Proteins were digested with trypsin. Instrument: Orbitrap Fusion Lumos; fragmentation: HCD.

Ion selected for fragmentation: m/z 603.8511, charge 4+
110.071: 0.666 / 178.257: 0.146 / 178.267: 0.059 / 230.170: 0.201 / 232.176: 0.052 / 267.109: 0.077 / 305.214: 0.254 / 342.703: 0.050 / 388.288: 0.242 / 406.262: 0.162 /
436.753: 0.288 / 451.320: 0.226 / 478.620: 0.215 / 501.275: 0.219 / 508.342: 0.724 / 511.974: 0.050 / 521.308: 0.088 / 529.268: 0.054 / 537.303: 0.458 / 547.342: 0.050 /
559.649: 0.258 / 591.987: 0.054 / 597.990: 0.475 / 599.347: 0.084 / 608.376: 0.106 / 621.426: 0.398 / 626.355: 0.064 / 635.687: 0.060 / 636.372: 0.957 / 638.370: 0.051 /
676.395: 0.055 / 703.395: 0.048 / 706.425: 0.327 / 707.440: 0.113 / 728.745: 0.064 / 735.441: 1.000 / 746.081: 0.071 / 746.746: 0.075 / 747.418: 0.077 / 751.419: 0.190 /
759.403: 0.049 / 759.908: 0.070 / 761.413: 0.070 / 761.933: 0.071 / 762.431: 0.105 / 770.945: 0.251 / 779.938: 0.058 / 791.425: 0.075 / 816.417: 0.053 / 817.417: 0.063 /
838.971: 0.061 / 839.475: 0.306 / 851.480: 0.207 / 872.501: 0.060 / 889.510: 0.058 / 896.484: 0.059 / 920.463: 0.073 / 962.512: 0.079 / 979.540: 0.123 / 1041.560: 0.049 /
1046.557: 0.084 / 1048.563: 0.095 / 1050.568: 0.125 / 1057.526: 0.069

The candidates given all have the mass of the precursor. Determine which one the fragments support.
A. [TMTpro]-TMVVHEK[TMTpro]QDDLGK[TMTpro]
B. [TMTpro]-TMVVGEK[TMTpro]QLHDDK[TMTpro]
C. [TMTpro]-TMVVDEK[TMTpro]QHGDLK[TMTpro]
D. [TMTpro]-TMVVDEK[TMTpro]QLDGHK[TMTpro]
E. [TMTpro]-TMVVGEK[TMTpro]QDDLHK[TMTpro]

Best fit: A
Matched b and y ions stand at 22 for A, 6 for B, 9 for C, 7 for D and 6 for E.

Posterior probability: 99%
Fragment matches: 735.441 [b4], 636.372 [b3], 508.342 [y2], 110.071 [immonium H], 597.990 [b10+++], 537.303 [b2], 621.426 [y3], 706.425 [y7++], 839.475 [y9++], 436.753 [b5++], 559.649 [b9+++], 305.214 [tag ion], 770.945 [y8++], 451.320 [y1], 501.275 [b6++], 478.620 [b7+++], 851.480 [y5], 406.262 [b1], 979.540 [y6], 707.440 [a4], 608.376 [a3], 762.431 [y8-NH3++], 521.308 [b8+++], 599.347 [precursor-H2O++++], 962.512 [y6-NH3], 267.109 [int HE], 791.425 [int K[TMTpro]QDD], 761.933 [y8-H2O++], 838.971 [b9++], 872.501 [b5], 635.687 [b11+++], 896.484 [b10++], 676.395 [int K[TMTpro]QD]